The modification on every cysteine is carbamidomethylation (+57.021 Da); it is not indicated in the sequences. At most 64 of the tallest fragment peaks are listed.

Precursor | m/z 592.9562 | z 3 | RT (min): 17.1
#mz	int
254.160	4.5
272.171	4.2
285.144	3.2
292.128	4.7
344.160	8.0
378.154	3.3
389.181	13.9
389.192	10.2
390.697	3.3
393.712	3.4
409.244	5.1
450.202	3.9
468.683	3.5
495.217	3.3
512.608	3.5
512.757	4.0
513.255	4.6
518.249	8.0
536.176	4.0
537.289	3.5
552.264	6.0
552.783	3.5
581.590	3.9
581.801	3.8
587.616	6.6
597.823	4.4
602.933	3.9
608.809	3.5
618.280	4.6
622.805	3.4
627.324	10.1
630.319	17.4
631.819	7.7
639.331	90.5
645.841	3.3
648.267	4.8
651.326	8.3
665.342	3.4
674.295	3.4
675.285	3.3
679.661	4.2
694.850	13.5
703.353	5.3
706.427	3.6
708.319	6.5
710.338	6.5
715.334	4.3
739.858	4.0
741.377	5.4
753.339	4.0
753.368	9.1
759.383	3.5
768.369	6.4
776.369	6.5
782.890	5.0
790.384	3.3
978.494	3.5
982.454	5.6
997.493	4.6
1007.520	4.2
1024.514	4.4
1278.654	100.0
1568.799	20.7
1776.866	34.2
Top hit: [-17.0265]-QPYQPRPFENQHPR (confidence 99%)
Molecular formula: C80H113N25O22
Theoretical neutral mass: 1775.8492 Da
Precursor error: -1.4 ppm
Matched intensity: 49%
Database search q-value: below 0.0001
Source protein: Tight junction protein 1 (Tjp1, P39447)
Taxon: Mus musculus
Peak annotations:
- 254.160: y2-H2O+
- 272.171: y2+
- 344.160: a3+
- 389.181: int(PYQ)
- 390.697: y6++
- 512.757: y8++
- 513.255: y8++ 13C
- 537.289: y4+
- 581.801: y9-H2O++
- 627.324: int(PRPFE)
- 630.319: y10-H2O++
- 639.331: y10++
- 651.326: y5+
- 694.850: y11-NH3++
- 703.353: y11++
- 753.339: b12++
- 753.368: b6+
- 776.369: y12-NH3++
- 997.493: b8+
- 1024.514: y8+
- 1568.799: y12+
- 1776.866: precursor+

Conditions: Taxon: Mus musculus. Sample conditions: material: bone marrow myeloma cells; treatment: immunoprecipitation with anti-YBX1 antibody; extract: YBX1 immunoprecipitate, in-gel trypsin digest. Proteins were digested with trypsin. The instrument was Q Exactive HF, and the fragmentation method was CID.